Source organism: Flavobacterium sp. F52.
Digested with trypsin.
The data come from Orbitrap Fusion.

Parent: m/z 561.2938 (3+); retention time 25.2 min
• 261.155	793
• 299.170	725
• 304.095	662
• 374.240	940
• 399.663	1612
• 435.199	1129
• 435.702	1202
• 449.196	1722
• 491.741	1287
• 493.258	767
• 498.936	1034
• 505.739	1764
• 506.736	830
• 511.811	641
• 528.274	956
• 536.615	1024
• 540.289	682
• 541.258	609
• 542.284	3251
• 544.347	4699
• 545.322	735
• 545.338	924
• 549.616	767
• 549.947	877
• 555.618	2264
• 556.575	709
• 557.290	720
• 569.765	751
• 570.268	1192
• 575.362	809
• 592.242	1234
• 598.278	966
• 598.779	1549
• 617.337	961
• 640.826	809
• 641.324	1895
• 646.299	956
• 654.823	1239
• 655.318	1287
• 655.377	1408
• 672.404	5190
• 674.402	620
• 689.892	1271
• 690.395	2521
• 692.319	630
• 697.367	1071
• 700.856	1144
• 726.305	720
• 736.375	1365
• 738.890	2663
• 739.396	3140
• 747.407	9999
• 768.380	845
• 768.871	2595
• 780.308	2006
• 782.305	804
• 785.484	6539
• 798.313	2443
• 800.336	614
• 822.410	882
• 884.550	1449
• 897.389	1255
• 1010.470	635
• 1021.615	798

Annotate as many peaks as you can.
{"y2": 261.155, "LQG internal": 299.170, "b3": 304.095, "y3": 374.240, "b7(2+)": 399.663, "b8(2+)": 449.196, "b9(2+)": 505.739, "y14(3+)": 542.284, "y5": 544.347, "precursor-NH3(3+)": 555.618, "b10(2+)": 569.765, "y10(2+)": 575.362, "b11(2+)": 598.278, "b12-NH3(2+)": 646.299, "b12(2+)": 654.823, "y6-NH3": 655.377, "y6": 672.404, "y12(2+)": 689.892, "y13-NH3(2+)": 738.890, "y13-NH3(2+) iso1": 739.396, "y13(2+)": 747.407, "b14(2+)": 768.380, "b7-H2O": 780.308, "y7": 785.484, "b7": 798.313, "y8": 884.550, "b8": 897.389, "b9": 1010.470, "y9": 1021.615}

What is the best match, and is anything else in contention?
GMDNDKHVLQGLINK
P(correct): 0.99
Other candidates: nothing close